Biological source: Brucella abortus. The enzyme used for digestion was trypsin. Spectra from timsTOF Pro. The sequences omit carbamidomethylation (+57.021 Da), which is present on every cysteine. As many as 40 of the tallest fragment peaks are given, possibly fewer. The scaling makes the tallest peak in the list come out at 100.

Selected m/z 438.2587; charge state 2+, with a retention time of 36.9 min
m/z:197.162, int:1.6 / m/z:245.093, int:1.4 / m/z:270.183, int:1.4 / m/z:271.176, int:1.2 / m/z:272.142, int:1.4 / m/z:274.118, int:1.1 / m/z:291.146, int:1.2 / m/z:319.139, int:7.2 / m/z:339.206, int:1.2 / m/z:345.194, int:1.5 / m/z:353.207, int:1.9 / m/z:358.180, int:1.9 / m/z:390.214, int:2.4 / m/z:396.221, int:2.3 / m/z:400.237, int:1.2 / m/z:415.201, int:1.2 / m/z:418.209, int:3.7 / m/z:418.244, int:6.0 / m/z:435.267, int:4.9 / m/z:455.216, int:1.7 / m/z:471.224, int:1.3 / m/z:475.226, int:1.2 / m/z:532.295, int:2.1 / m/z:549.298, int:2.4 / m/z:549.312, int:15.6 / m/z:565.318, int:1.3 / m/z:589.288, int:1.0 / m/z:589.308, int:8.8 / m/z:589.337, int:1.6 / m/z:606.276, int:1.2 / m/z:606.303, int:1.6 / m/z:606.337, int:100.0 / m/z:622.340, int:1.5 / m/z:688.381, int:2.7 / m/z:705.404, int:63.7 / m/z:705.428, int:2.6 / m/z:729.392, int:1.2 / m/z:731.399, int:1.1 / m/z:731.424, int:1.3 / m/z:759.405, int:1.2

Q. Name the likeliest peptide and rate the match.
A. GLVGNFLR
Estimated probability: 99%
Next best: -

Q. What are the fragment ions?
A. 270.183 (b3); 271.176 (y2-NH3); 319.139 (internal GNF); 353.207 (y6²⁺); 418.209 (internal VGNF); 418.244 (y3-NH3); 435.267 (y3); 532.295 (y4-NH3); 549.312 (y4); 589.308 (y5-NH3); 606.337 (y5); 688.381 (y6-NH3); 705.404 (y6)

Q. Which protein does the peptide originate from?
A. ATP synthase subunit delta (atpH, Q57B85), residues 78 to 85.